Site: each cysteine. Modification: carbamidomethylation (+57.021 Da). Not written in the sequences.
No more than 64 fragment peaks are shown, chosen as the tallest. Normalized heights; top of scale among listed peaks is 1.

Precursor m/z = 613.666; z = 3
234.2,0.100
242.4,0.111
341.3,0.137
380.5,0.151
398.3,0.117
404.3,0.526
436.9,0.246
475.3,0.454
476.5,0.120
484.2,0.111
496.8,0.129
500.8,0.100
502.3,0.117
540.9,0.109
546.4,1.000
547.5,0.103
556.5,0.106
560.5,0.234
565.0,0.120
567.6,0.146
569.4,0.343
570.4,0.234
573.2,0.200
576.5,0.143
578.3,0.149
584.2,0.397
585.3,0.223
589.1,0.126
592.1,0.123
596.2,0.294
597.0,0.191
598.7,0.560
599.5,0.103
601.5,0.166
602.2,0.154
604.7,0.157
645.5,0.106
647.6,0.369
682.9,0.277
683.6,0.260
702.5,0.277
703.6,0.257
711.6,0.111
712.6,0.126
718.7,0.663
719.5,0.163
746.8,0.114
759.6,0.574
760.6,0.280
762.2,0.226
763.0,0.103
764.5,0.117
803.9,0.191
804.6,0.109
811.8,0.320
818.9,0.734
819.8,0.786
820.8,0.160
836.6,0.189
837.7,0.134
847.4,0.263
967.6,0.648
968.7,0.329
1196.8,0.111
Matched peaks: {"y2 +SK": 234.2, "y4 +GL": 404.3, "y5 +A": 475.3, "y6 +A": 546.4, "y7 +V": 645.5, "y8 +G": 702.5, "y9 +G": 759.6, "y9²⁺": 380.5, "y10²⁺ +I": 436.9, "y11²⁺ +M": 502.3, "b7": 836.6, "b8 +M": 967.6, "b9²⁺ +I": 540.9, "b10²⁺ +G": 569.4, "b12²⁺ +GV": 647.6, "b13²⁺ +A": 682.9, "b14²⁺ +A": 718.7, "b15²⁺ +G": 746.8, "b16²⁺ +L": 803.9, "b17²⁺ +S": 847.4, "b11-H2O²⁺": 589.1, "b5 or b10-H2O²⁺": 560.5, "y6 M+1": 547.5, "y9 M+1": 760.6, "b8 M+1": 968.7}
First choice: LGFLEEFMIGGVAAGLSK
Assignment confidence: good, 90%
Modified residues: none
Molecular formula: C85H135N19O24S
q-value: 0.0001
Protein match: ADP/ATP translocase (Tb10.61.1810, Q388C4)
Location: 12-29
Order taken from the database: L1-F7

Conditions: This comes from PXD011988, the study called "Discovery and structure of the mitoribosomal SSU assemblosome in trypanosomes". The specimen is from Trypanosoma brucei brucei TREU927. The sample: strain: TREU927; material: affinity-purified mitoribosomal small subunit assembly intermediate. The digesting enzyme was trypsin. Measurements were performed with LTQ Orbitrap Elite as the instrument. Fragment masses are of low resolution, good to about 0.5 m/z.